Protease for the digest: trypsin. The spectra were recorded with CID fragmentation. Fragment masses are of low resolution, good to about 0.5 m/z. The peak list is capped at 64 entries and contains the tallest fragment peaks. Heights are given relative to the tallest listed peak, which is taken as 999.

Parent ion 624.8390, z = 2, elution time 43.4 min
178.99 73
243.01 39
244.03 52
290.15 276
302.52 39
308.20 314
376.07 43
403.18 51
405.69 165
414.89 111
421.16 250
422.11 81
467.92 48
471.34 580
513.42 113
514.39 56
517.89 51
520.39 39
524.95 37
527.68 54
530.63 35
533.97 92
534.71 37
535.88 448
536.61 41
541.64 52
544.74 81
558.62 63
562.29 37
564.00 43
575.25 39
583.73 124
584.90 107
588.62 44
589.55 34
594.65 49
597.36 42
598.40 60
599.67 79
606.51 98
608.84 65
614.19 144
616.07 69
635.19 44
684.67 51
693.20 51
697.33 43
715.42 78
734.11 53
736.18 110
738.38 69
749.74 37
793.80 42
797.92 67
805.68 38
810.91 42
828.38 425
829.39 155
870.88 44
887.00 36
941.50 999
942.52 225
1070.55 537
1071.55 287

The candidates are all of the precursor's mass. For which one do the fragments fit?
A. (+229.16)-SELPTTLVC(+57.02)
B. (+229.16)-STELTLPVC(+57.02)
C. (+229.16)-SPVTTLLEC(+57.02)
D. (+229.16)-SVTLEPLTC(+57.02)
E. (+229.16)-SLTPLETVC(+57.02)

C. Number of matched b and y ions: 2 for A, 3 for B, 12 for C, 2 for D and 3 for E.

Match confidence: high
Annotated peaks: 941.50 -> b7, 1070.55 -> b8, 828.38 -> b6, 308.20 -> y2, 1071.55 -> b8 isotope, 290.15 -> y2-H2O, 421.16 -> y3, 942.52 -> b7 isotope, 829.39 -> b6 isotope, 614.19 -> b4, 513.42 -> b3, 736.18 -> y6, 533.97 -> y4, 422.11 -> y3 isotope, 715.42 -> b5, 178.99 -> y1, 403.18 -> y3-H2O, 635.19 -> y5, 697.33 -> b5-H2O